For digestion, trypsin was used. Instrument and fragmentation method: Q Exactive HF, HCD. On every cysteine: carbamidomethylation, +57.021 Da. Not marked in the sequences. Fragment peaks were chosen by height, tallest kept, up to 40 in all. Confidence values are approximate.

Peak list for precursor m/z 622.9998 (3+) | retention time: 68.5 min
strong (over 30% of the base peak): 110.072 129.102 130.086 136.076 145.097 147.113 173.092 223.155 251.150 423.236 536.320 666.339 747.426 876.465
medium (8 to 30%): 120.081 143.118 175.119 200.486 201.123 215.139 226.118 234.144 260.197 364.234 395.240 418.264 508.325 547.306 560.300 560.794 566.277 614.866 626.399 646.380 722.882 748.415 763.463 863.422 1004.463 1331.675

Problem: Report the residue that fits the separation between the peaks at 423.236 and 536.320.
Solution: Peak-to-peak difference 113.084; matches leucine or isoleucine (L/I), residue mass 113.084.

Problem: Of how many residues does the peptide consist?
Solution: The peptide has 17 residues.

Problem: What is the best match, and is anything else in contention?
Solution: {"TALHLPDDKETVESAIK": 0.99}

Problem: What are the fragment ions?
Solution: y1-H2O+ (129.10), internal LH (251.15), y1+ (147.11), imm. H (110.07), b5+ (536.32), y7+ (747.43), b4+ (423.24), y8+ (876.47), b2+ (173.09), y1-NH3+ (130.09), a2+ (145.10), y12++ (666.34), internal LH-CO (223.16), y12+ (1331.68), internal LHL (364.23), y5+ (547.31), y10++ (560.30), a4+ (395.24), y6+ (646.38), y4+ (418.26), a5+ (508.33), b8+ (863.42), y2+ (260.20), y13++ (722.88), b10++ (560.79), y4-NH3++ (201.12)

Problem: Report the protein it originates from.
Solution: Serpin domain-containing protein (GEV33_005547, A0A8J6HMC5), residues 1499 to 1515; it is shared, with other genes numbering 3.

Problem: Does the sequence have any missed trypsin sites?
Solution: 1 missed: after K9.

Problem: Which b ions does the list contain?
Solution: b2, b4, b5, b8 and b10.